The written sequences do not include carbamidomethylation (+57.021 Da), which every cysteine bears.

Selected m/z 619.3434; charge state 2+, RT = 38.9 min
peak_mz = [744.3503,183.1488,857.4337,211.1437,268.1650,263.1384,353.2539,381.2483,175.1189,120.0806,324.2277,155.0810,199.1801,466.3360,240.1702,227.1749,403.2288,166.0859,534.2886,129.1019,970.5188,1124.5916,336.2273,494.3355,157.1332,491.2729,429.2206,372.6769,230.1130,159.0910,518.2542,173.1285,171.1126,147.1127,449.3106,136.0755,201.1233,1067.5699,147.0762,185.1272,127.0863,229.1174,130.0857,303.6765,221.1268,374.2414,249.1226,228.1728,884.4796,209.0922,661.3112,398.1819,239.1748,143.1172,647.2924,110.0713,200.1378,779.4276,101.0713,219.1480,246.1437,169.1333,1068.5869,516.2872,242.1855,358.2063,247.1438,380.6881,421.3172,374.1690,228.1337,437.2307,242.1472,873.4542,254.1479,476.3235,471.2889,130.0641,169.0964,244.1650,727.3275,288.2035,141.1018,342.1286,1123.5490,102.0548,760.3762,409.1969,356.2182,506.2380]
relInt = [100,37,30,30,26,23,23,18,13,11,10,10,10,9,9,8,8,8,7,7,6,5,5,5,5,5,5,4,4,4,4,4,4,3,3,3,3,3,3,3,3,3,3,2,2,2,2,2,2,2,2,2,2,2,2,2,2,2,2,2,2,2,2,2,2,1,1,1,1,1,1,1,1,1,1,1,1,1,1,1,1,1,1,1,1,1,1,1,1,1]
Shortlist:
- IGPILPEDIDR: 99%
Modified residues: none | Molecular formula: C55H92N14O18 | Monoisotopic mass: 1236.6714 Da | Mass error: +0.7 ppm | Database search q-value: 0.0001 | Protein: AT2G34560 protein (CCP1, B9DGC0) | Position in protein: 354-364 | Organism: Arabidopsis thaliana | Neutral mass: 1236.672 Da | Stretches of unproven order: I9-D10
Assigned peaks: immonium E = 102.05, internal GP-CO = 127.09, a2 = 143.12, internal GP = 155.08, b2 = 171.11, y1 = 175.12, internal PI-CO = 183.15, internal IL-CO = 199.18, internal DI-CO = 201.12, internal PI = 211.14, internal IL = 227.17, internal DI = 229.12, a3 = 240.17, b3 = 268.17, internal PIL = 324.23, internal PED = 342.13, a4 = 353.25, y6++ = 372.68, b4 = 381.25, y3 = 403.23, y7++ = 429.22, a5 = 466.34, b5-H2O = 476.32, b5 = 494.34, y4 = 518.25, y9++ = 534.29, y5 = 647.29, y6-NH3 = 727.33, y6 = 744.35, y7 = 857.43, y8 = 970.52, y9 = 1067.57, y10 = 1124.59

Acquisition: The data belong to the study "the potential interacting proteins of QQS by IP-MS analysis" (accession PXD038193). Source species: Arabidopsis thaliana. Conditions of this sample: material: anthers; time: flower stage 12-15; genotype: QQS overexpression (35S:QQS-Flag); extract: anti-FLAG immunoprecipitation. The digestion used trypsin. Instrument: LTQ (fragmentation by HCD).